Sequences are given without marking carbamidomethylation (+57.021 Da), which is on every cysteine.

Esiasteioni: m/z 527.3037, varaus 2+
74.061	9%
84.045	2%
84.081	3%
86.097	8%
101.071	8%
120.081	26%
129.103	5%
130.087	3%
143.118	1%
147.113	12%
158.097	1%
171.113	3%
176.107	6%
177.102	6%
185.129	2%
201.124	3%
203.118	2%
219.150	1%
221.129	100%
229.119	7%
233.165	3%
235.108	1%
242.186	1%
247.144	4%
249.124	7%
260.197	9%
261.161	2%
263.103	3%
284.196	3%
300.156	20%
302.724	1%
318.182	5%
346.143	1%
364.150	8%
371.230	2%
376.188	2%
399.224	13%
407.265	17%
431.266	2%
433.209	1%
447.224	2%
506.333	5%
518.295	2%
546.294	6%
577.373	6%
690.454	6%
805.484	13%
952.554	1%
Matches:
- TFDLAVFLK [0.99]
Backbone bonds with an ion: 8 of 8 | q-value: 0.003 | Protein: NCAM (Neural cell adhesion molecule) homolog (ncam-1, Q8MQ86) | Residues whose order the peaks leave open: none
Peaks accounted for:
a2 221.129
immonium F 120.081
int. DLA 300.156
y3 407.265
y7 805.484
int. DLAV 399.224
y1 147.113
y2 260.197
a1 74.061
immonium L/I 86.097
b3 364.150
b2 249.124
int. DL 229.119
y5 577.373
y6 690.454
y1-H2O 129.103
y4 506.333
int. AVF 318.182
int. VF 247.144
y1-NH3 130.087
int. LAV 284.196
int. FD 263.103
int. FL-CO 233.165
immonium K-NH3 84.081
int. AV 171.113
int. DL-CO 201.124
int. FDLA 447.224
int. LA 185.129
int. LAVF 431.266
precursor-H2O(2+) 518.295
int. FDL 376.188
int. FL 261.161
int. FD-CO 235.108
y8 952.554
int. VF-CO 219.150
y2-H2O 242.186
b3-H2O 346.143
int. AV-CO 143.118

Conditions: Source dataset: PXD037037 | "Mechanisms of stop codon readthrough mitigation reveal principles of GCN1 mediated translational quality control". The study covers Caenorhabditis elegans and Homo sapiens. The proteins had been digested by trypsin. Tandem mass spectra were obtained on Q Exactive HF by means of HCD fragmentation.